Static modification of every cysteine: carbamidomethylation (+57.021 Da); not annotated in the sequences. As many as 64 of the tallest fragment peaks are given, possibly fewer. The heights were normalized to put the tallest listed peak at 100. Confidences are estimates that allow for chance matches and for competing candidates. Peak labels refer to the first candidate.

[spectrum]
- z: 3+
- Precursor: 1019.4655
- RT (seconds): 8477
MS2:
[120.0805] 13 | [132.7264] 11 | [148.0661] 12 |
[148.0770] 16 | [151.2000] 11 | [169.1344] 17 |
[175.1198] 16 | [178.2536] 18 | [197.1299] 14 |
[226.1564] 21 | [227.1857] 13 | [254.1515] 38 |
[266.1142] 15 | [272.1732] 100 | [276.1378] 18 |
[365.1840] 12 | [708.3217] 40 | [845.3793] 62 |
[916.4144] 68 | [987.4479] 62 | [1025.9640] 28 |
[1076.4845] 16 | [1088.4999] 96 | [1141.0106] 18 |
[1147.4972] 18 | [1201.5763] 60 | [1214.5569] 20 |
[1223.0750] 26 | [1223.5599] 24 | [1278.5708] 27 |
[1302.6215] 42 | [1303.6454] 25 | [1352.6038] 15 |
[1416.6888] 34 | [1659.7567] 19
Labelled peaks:
y1: 175.1198
y2: 272.1732
y5: 708.3217
y6: 845.3793
y7: 916.4144
y8: 987.4479
y9: 1088.4999
y10: 1201.5763
y11: 1302.6215
y12: 1416.6888
y14: 1659.7567
y20²⁺: 1223.0750
y19-NH3²⁺: 1141.0106
y20-NH3²⁺: 1214.5569
y21-NH3²⁺: 1278.5708
PV-CO internal: 169.1344
PV internal: 197.1299
GPV internal: 254.1515
QF internal: 276.1378
immonium F: 120.0805
Ranking:
#1 TEGPVQFFTFNEENNTLTAAHCFEPR (confidence 90%)
PTMs: only the fixed ones | Formula: C135H194N36O44S | Mass error: -0.8 ppm | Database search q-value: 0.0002 | Protein's organism: Caenorhabditis elegans | Precursor neutral mass: 3055.375 Da | Residues the ladder does not order: T1-Q6, F7-E12, E13-N14, C22-E24

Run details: The analysed material came from Caenorhabditis elegans. The sample: material: whole body; genotype: wild type; treatment: Pseudomonas lurida MYb11; time: 12 h post L4 (young adult); medium: peptone-free medium plates. Digestion was done with trypsin. Measured on Orbitrap Fusion Lumos (HCD).